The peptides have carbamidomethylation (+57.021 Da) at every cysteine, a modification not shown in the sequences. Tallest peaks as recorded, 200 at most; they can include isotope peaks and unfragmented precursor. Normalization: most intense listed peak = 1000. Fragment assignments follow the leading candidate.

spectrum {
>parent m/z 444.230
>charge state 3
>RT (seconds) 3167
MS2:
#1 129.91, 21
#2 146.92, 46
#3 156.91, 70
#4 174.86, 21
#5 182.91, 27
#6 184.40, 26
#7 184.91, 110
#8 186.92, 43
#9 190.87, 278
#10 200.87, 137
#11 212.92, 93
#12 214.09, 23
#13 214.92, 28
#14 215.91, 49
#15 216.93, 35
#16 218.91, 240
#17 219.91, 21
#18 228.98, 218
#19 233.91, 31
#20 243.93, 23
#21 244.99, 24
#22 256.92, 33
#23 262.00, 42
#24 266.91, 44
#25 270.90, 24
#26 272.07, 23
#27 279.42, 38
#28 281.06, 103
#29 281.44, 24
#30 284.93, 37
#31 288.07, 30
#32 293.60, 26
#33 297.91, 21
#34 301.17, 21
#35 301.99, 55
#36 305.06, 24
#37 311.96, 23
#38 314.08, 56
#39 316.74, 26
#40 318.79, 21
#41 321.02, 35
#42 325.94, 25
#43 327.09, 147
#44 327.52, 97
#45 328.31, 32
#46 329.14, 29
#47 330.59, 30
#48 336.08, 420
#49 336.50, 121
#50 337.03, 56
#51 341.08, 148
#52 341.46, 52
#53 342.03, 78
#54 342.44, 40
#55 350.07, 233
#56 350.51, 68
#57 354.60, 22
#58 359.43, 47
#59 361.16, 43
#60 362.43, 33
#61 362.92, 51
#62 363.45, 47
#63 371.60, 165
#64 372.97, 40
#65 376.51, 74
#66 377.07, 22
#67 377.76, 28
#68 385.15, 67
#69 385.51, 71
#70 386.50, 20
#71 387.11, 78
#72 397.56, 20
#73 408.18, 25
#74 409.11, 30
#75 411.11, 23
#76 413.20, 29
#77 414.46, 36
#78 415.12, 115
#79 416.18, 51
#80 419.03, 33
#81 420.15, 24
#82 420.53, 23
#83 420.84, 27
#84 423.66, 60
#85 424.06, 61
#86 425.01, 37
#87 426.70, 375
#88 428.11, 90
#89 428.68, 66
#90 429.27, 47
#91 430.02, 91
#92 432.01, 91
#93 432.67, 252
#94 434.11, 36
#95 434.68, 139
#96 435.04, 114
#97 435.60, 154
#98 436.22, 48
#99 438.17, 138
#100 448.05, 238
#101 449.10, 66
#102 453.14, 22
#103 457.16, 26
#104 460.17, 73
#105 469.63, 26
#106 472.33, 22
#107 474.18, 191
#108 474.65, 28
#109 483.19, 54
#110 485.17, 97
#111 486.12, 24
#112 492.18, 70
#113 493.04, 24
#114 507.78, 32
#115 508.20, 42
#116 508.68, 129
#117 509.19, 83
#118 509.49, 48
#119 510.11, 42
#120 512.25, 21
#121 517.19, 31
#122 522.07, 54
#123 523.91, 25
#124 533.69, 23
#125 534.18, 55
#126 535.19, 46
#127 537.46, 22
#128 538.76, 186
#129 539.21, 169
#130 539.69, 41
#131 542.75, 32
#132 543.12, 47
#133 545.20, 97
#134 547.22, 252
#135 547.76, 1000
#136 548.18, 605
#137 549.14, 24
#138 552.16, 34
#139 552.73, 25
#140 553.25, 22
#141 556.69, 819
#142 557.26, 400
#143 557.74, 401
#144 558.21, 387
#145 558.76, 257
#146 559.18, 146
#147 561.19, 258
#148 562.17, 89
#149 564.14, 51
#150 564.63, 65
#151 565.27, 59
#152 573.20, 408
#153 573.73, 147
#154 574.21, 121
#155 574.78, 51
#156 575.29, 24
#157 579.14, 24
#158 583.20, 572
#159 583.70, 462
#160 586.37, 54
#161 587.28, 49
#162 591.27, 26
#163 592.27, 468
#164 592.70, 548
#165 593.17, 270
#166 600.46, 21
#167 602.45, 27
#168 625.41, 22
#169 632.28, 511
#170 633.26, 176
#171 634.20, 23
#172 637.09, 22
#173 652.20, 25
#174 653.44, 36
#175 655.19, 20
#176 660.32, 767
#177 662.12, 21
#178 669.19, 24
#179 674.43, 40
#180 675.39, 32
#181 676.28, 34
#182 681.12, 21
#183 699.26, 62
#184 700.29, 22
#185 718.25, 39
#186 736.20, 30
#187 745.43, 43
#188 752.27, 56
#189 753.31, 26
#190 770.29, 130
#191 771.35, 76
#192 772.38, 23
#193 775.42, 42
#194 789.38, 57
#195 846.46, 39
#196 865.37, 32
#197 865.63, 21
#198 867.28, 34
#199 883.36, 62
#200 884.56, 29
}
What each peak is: 262.00 -> y2 +DK; 448.05 -> y3 +W; 561.19 -> y4 +I; 281.06 -> y4^2; 632.28 -> y5 +A; 556.69 -> y9^2; 371.60 -> y9^3; 592.27 -> y10^2 +A; 218.91 -> b2 +FA; 485.17 -> b4 +EH; 699.26 -> b6 +TL; 350.07 -> b6^2; 770.29 -> b7 +A; 883.36 -> b8 +I; 430.02 -> y3-H2O; 341.08 -> b6-H2O^2; 438.17 -> p-H2O^3; 449.10 -> y3+i; 486.12 -> b4+i; 562.17 -> y4+i; 633.26 -> y5+i; 700.29 -> b6+i; 771.35 -> b7+i
Best candidate: FAEHTLAIWDK
Chance of being right: 0.99
Chemical formula: C63H91N15O17; Monoisotopic mass: 1329.6717 Da; Intensity explained: 21%; Backbone bonds with an ion: 7 of 10; Measured neutral mass: 1329.668 Da

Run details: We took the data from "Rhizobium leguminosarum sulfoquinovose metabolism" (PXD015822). The sample originates from Rhizobium cf. leguminosarum. The study examines how Rhizobium leguminosarum metabolises sulfoquinovose by comparing whole-cell proteomes of cultures grown with and without sulfoquinovose. Five biological replicates per growth condition were analysed by label-free quantification. The sample: material: whole cell lysate; treatment: sulfoquinovose. The proteins were cleaved with trypsin. Data were collected with CID fragmentation on LTQ Orbitrap Elite. Expect fragment mass errors of up to 0.5 m/z.